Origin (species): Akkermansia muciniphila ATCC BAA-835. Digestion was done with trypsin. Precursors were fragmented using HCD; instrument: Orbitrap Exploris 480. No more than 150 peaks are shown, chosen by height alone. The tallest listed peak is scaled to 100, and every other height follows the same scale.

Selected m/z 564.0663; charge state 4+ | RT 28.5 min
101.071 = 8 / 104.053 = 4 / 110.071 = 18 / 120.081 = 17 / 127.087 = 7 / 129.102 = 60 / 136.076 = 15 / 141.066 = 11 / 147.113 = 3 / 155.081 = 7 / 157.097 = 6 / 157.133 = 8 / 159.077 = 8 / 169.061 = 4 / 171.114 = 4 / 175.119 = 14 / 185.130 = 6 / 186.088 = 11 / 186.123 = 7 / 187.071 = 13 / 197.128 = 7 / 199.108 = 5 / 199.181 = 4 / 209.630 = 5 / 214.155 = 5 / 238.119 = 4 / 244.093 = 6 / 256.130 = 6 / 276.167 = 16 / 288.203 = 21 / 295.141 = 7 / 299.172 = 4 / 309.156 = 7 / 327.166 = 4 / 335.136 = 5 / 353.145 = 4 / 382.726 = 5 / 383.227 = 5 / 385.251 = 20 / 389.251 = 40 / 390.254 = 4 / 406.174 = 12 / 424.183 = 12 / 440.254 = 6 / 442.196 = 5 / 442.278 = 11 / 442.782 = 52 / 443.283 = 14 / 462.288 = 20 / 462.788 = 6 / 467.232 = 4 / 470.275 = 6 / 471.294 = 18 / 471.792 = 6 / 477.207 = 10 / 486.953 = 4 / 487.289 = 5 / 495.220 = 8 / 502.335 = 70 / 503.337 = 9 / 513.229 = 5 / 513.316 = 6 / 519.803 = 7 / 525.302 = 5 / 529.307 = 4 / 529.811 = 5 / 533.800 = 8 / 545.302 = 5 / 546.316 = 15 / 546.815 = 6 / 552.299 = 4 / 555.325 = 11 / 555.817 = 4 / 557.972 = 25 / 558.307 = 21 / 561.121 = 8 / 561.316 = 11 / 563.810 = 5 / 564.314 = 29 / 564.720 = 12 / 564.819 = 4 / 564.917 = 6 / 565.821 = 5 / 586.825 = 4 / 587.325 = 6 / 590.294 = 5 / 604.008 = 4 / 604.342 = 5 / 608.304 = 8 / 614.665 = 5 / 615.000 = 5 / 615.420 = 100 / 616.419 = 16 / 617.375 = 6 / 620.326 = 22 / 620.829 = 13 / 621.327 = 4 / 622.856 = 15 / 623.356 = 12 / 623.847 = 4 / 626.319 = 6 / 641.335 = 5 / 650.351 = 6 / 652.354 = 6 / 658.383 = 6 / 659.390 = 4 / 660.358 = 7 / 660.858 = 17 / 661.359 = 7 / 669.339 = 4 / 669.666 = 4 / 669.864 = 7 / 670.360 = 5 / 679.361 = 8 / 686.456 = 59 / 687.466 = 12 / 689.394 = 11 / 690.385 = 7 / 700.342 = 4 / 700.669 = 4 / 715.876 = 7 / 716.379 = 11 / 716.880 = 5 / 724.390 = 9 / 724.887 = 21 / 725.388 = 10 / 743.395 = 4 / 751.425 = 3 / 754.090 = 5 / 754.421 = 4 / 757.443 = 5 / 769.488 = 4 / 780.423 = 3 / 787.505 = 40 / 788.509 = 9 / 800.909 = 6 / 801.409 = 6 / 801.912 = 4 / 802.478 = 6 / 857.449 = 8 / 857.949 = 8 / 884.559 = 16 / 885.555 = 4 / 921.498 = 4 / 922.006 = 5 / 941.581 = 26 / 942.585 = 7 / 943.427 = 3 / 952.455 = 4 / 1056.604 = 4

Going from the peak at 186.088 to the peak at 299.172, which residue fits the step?
They sit 113.084 apart, and that matches leucine or isoleucine (L/I) (residue mass 113.084).

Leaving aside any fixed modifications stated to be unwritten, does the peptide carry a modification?
None.

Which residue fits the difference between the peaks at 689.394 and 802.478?
They sit 113.084 apart, and that matches leucine or isoleucine (L/I) (residue mass 113.084).

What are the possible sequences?
ANIIKIDFVGNEHISAKDLR [99%]

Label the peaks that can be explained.
110.07 [imm. H], 120.08 [imm. F], 169.06 [b_2-NH3], 175.12 [y_1], 186.09 [b_2], 288.20 [y_2], 299.17 [b_3], 470.28 [y_8(2+)], 513.32 [y_4-H2O], 614.67 [y_16(3+)], 615.00 [y_16(3+) M+1], 620.33 [y_11(2+)], 620.83 [y_11(2+) M+1], 621.33 [y_11(2+) M+2], 652.35 [y_17(3+)], 660.86 [y_12-H2O(2+)], 661.36 [y_12-H2O(2+) M+1], 669.86 [y_12(2+)], 670.36 [y_12(2+) M+1], 689.39 [y_6], 743.40 [y_13(2+)], 751.43 [b_7-NH3], 800.91 [y_14(2+)], 801.41 [y_14(2+) M+1], 801.91 [y_14(2+) M+2], 802.48 [y_7], 857.45 [y_15(2+)], 857.95 [y_15(2+) M+1], 921.50 [y_16(2+)], 922.01 [y_16(2+) M+1]
Likely interfering peptide: ADGPTALILTR, 2+, precursor 564.33. Ions: 187.07 [b_2], 244.09 [b_3], 276.17 [y_2], 389.25 [y_3], 442.20 [b_5], 502.34 [y_4], 513.23 [b_6], 615.42 [y_5], 626.32 [b_7], 686.46 [y_6], 787.51 [y_7], 884.56 [y_8], 941.58 [y_9], 1056.60 [y_10]